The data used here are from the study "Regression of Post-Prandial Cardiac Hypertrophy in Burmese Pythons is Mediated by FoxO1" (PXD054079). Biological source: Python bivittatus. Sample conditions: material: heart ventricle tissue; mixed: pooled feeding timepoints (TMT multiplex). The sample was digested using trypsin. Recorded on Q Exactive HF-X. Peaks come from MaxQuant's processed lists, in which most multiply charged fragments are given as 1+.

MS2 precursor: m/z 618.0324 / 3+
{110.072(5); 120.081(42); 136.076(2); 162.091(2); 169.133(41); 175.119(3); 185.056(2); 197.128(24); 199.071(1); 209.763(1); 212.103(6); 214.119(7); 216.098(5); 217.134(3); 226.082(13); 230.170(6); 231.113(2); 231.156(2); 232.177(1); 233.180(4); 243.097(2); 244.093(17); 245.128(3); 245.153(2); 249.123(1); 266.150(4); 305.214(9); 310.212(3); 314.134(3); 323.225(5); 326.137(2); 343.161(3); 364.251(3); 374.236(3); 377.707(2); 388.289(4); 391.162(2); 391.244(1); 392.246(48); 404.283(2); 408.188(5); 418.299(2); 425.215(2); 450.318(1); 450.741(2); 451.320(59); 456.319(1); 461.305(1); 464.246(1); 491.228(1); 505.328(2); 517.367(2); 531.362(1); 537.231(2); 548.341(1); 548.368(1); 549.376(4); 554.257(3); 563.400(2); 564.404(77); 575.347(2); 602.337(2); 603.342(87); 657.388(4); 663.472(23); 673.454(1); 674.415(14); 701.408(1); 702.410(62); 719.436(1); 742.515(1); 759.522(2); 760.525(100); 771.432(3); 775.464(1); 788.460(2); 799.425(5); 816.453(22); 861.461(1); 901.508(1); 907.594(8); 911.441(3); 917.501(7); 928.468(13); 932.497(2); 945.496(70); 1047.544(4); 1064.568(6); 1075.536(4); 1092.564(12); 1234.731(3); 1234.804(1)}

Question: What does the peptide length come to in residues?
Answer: 11 residues in total.

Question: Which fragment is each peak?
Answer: imm F at 120.081; int(PV-28) at 169.133; int(PV) at 197.128; int(PN) at 212.103; int(NV) at 214.119; int(NE-28) at 216.098; int(FP-28) at 217.134; int(NE-18) at 226.082; int(NE) at 244.093; int(FP) at 245.128; whole tag at 305.214; int(PVL) at 310.212; int(VNE) at 343.161; a1 at 364.251; int(NEF) at 391.162; b1 at 392.246; int(PNVN) at 425.215; y1 at 451.320; a2 at 461.305; int(PNVNE) at 554.257; y2 at 564.404; a3 at 575.347; b3 at 603.342; y3 at 663.472; a4 at 674.415; b4 at 702.410; y4-18 at 742.515; y4 at 760.525; a5 at 788.460; b5-17 at 799.425; b5 at 816.453; y5 at 907.594; a6 at 917.501; b6-17 at 928.468; b6 at 945.496; a7 at 1064.568; b7-17 at 1075.536; b7 at 1092.564

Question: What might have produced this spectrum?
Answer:
* [TMTpro]-SPNVNEFPVLK[TMTpro] - 99%